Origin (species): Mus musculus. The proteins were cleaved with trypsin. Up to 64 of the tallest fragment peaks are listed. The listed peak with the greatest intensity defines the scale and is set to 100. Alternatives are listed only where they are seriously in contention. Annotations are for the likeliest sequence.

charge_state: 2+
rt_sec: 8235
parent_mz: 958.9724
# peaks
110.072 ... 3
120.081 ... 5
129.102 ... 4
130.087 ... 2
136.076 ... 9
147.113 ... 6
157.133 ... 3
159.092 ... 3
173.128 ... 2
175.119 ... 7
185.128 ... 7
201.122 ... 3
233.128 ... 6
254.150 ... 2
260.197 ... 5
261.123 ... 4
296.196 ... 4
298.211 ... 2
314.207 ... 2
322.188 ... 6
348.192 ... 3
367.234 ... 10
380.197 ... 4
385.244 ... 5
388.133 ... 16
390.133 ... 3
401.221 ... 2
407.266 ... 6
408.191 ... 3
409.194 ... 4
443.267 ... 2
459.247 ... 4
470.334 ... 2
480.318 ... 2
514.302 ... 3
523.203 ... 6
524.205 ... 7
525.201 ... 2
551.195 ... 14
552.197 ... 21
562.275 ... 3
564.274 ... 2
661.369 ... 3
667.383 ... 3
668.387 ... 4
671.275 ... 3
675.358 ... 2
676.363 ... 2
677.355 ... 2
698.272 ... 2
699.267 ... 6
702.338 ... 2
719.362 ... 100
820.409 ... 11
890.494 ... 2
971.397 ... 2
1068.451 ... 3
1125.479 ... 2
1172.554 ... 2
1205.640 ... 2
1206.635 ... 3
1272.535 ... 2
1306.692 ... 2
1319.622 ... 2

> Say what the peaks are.
y1 at 175.119, y2 at 322.188, y3 at 459.247, y5 at 719.362, y6 at 820.409, y7 at 971.397, y8 at 1068.451, y9 at 1125.479, y10 at 1272.535, b2 at 185.128, b3 at 298.211, b4 at 385.244, y5-NH3 at 702.338, b4-H2O at 367.234, b5-H2O at 480.318, a2 at 157.133, internal LS-CO at 173.128, internal LS at 201.122, internal PY-CO at 233.128, internal PY at 261.123, internal LSI-H2O at 296.196, internal LSI at 314.207, internal SIF at 348.192, Imm-H at 110.072, Imm-F at 120.081, Imm-Y at 136.076

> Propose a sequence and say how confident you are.
LALSIFFGPC(triox)TPYHFR
Chance of being right: 90%
Competing matches: none found

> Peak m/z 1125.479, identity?
m/z 1125.479 = y9; the last 9 residues (GPCTPYHFR), charge 1+.

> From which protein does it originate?
Flavin-containing monooxygenase 1 (Fmo1, P50285), residues 459 to 474.

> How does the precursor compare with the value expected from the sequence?
The calculated value is m/z 958.9718, and the resulting error is +0.6 ppm.

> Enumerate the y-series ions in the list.
y1, y2, y3, y5, y6, y7, y8, y9 and y10.